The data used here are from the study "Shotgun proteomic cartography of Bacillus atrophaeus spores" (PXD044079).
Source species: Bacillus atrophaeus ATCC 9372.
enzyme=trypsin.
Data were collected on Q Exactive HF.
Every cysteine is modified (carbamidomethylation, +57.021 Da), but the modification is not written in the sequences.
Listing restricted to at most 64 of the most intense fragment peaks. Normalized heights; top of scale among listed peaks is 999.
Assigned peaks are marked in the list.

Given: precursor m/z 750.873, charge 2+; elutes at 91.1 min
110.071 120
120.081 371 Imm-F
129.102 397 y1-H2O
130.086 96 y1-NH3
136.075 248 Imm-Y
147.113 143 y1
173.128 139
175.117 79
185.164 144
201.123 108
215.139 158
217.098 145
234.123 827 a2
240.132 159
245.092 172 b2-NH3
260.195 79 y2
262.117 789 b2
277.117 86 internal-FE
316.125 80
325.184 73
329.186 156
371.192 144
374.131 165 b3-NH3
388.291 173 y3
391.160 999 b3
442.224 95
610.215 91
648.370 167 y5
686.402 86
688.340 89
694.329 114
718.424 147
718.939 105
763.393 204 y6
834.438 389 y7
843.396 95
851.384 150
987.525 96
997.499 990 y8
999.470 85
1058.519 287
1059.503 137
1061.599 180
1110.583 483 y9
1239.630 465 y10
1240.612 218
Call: NFEIYADMEKLK (confident)
Mods: none
Elemental formula: C68H105N15O21S
Theoretical neutral mass: 1499.7330 Da
Bonds covered: 9 of 11
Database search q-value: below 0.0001
Protein match: YbbR-like domain-containing protein (BATR1942_19535, A0ABN3ZH51)
Protein positions: 94-105
Protein's organism: Bacillus atrophaeus